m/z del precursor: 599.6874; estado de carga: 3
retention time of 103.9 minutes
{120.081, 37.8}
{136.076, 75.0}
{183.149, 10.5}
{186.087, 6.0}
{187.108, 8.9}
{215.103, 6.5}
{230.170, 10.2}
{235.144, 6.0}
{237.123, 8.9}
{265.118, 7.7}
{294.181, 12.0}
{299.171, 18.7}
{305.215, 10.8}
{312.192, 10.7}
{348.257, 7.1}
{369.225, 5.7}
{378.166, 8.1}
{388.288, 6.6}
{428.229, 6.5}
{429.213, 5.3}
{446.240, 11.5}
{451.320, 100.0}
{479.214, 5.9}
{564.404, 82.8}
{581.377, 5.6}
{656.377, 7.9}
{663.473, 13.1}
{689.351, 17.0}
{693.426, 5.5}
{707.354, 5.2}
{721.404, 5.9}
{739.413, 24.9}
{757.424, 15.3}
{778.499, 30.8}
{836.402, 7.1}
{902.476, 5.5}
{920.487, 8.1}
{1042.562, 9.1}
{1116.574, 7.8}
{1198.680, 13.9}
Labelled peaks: 451.320 [y1 +K[TMTpro]]; 564.404 [y2 +L]; 663.473 [y3 +V]; 778.499 [y4 +D]; 186.087 [b2 +QG]; 299.171 [b3 +I]; 446.240 [b4 +F]; 656.377 [b6 +PI]; 757.424 [b7 +T]; 920.487 [b8 +Y]; 428.229 [b4-H2O]; 429.213 [b4-NH3]; 739.413 [b7-H2O]; 902.476 [b8-H2O]; 1116.574 [b10-H2O]; 187.108 [internal VD-CO]; 215.103 [internal VD]; 237.123 [internal TY-CO]; 265.118 [internal TY]; 294.181 [internal PIT-H2O]; 312.192 [internal PIT]; 378.166 [internal YVD]; 479.214 [internal TYVD]; 689.351 [internal PITYVD]; 120.081 [Imm-F]; 136.076 [Imm-Y]; 305.215 [intact tag]
Top hit: QGIFPITYVDVLK[TMTpro], 99%
Modifications: a TMTpro tag on K13; Chemical formula: C80[13C]7H138N16[15N]2O22; Error: -0.3 ppm; Share of listed intensity explained: 85%; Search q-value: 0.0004; Residues whose order the peaks leave open: Q1-G2, P5-I6

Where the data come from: The sample was taken from Rattus norvegicus. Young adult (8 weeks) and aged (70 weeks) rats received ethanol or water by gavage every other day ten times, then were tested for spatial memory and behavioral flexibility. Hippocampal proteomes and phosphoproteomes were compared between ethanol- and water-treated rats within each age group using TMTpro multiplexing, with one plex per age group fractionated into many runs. Recorded for this sample: material: hippocampus; time: young adult (8 weeks old at start); tmt mix: ethanol gavage and water gavage rats; fraction: 8. Digestion protease: trypsin. Instrument: Q Exactive HF.